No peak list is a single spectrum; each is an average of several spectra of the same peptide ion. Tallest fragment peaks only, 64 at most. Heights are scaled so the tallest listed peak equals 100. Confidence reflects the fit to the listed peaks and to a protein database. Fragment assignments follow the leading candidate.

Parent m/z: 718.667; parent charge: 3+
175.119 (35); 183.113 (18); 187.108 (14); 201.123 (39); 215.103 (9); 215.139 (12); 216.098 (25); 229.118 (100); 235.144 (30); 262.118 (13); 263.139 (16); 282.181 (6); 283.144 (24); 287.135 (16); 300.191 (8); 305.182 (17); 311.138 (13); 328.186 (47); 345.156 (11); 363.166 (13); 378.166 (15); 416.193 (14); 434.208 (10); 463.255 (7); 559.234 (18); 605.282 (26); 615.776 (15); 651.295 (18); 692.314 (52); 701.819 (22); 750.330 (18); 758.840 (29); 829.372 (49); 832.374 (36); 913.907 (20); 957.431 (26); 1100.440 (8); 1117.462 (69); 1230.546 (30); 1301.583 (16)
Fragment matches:
m/z 175.12: y1+ +R
m/z 605.28: y5+
m/z 692.31: y6+ +S
m/z 829.37: y7+ +H
m/z 957.43: y8+ +Q
m/z 1117.46: y9+ +C[+57.0215]
m/z 559.23: y9++
m/z 1230.55: y10+ +I
m/z 615.78: y10++
m/z 1301.58: y11+ +A
m/z 651.30: y11++
m/z 701.82: y12++ +T
m/z 758.84: y13++ +N
m/z 832.37: y14++ +F
m/z 913.91: y15++ +Y
m/z 229.12: b2+ +ID
m/z 328.19: b3+ +V
m/z 1100.44: y9-NH3+
m/z 750.33: y13-NH3++
m/z 201.12: a2+
m/z 300.19: a3+
m/z 187.11: int DV-CO
m/z 215.10: int DV
m/z 216.10: int NT
m/z 235.14: int VY-CO
m/z 262.12: int FN
m/z 263.14: int VY
m/z 283.14: int YF-CO
m/z 287.14: int NTA
m/z 311.14: int YF
m/z 345.16: int AIC[+57.0215]
m/z 363.17: int FNT
m/z 378.17: int DVY
m/z 434.21: int FNTA
Best candidate: IDVYFNTAIC[+57.0215]QHSGNC[+57.0215]VR
Match confidence: 99%
Mods: carbamidomethylation on C10 and carbamidomethylation on C16; Chemical formula: C91H140N28O29S2; Cleavages seen: 13 of 17; Species: Escherichia coli; Order not fixed by the main ion series: I1-D2, G14-V17

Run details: Species sampled: Escherichia coli. Fragment ions were generated by HCD.